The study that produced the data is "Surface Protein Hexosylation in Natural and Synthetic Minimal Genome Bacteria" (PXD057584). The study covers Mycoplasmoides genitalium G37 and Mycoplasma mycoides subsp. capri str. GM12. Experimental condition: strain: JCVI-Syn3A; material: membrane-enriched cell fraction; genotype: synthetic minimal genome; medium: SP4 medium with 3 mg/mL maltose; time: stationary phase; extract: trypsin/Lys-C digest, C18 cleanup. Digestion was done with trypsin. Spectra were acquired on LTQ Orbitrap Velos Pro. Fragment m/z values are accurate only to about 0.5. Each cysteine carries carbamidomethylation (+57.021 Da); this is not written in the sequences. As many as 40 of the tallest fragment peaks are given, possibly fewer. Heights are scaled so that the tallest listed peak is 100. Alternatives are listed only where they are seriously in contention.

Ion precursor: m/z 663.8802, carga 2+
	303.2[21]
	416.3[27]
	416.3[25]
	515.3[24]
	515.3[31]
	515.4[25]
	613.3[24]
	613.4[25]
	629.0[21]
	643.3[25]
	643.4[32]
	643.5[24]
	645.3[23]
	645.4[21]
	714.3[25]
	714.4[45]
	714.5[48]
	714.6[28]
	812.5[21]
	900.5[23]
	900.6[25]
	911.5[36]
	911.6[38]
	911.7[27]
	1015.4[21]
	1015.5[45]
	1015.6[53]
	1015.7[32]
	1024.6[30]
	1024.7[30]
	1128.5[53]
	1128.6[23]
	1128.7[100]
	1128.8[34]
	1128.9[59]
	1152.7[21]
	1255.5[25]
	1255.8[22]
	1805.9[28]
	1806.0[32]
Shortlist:
#1 VVIDWAQVLQR | 99%
Monoisotopic mass: 1325.7456 Da; Mass error: +0.2 ppm; Explained intensity: 37%; Bonds covered: 9 of 10; Protein: Dihydrolipoyl dehydrogenase (lpdA, A0AAE2EIN0); Position in protein: 205-215; Measured neutral mass: 1325.746 Da; Order taken from the database: none
Interpreted peaks: 303.2 -> y_2, 416.3 -> y_3, 515.3 -> y_4, 643.4 -> y_5, 714.5 -> y_6, 900.6 -> y_7, 1015.6 -> y_8, 1128.7 -> y_9, 613.4 -> b_5, 812.5 -> b_7, 911.6 -> b_8, 1024.6 -> b_9, 1152.7 -> b_10